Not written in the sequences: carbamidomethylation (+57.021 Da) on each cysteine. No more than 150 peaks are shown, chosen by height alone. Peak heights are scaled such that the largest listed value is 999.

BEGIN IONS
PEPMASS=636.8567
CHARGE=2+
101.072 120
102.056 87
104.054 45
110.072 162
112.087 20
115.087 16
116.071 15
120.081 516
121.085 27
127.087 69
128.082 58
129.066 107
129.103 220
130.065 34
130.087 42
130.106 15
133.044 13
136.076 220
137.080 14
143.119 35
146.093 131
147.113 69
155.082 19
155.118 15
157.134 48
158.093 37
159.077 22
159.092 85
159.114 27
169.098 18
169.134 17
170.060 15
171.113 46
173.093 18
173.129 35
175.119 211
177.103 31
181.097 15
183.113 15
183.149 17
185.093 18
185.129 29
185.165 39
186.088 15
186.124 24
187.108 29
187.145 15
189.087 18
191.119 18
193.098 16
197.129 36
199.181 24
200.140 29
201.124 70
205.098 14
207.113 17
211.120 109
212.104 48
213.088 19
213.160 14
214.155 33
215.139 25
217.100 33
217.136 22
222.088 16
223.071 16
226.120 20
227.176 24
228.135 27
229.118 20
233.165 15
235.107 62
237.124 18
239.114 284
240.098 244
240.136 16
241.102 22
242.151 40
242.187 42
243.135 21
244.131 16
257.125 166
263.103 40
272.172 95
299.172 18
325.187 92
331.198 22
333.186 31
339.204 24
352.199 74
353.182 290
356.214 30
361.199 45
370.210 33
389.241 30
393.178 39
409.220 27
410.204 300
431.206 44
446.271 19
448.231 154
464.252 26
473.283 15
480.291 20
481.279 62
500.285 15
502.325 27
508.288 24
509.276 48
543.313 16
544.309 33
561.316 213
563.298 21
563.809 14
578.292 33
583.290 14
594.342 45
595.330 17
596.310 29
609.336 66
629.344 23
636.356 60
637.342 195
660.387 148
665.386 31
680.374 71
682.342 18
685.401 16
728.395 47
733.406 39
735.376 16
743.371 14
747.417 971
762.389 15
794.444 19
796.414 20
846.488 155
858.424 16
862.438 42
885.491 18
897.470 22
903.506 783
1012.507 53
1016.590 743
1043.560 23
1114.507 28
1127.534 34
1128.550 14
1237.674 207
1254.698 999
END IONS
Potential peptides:
  QQLGVSVLSWR 99%
Mods: none | Elemental formula: C57H93N17O16 | Calculated mass: 1271.6986 Da | Mass error: +0.2 ppm | Explained intensity: 50% | Cleavages seen: 9 of 10 | Observed mass: 1271.699 Da
Interpreted peaks: 175.119: y1; 361.199: y2; 448.231: y3; 561.316: y4; 660.387: y5; 747.417: y6; 846.488: y7; 903.506: y8; 1016.590: y9; 257.125: b2; 370.210: b3; 158.093: y1-NH3; 431.206: y3-NH3; 885.491: y8-H2O; 500.285: y9-NH3++; 239.114: b2-H2O; 240.098: b2-NH3; 352.199: b3-H2O; 353.182: b3-NH3; 409.220: b4-H2O; 410.204: b4-NH3; 508.288: b5-H2O; 509.276: b5-NH3; 596.310: b6-NH3; 101.072: a1; 143.119: internal LG-CO; 159.114: internal VS-CO; 169.098: internal VS-H2O; 171.113: internal LG; 173.129: internal LS-CO; 183.113: internal LS-H2O; 185.165: internal VL-CO; 187.108: internal VS; 201.124: internal LS; 213.160: internal VL; 214.155: internal QL-CO; 226.120: internal GVS-H2O; 242.151: internal QL; 244.131: internal GVS; 299.172: internal QLG; 112.087: imm R-NH3; 159.092: imm W; 241.102: b2-NH3 M+1

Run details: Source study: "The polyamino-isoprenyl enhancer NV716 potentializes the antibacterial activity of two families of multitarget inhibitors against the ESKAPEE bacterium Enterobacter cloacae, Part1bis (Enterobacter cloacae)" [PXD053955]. Sample from Enterobacter cloacae. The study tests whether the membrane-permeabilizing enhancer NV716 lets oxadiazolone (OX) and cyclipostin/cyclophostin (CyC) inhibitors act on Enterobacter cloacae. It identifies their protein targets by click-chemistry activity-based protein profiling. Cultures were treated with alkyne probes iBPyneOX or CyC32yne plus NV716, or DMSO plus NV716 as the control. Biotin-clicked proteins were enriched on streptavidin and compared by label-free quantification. The sample: strain: ATCC 23355; material: cell lysate; extract: streptavidin enrichment of click-labelled proteins. The proteins were cleaved with trypsin. Recorded on Q Exactive Plus. Note that fragments of known charge are reported as if singly charged.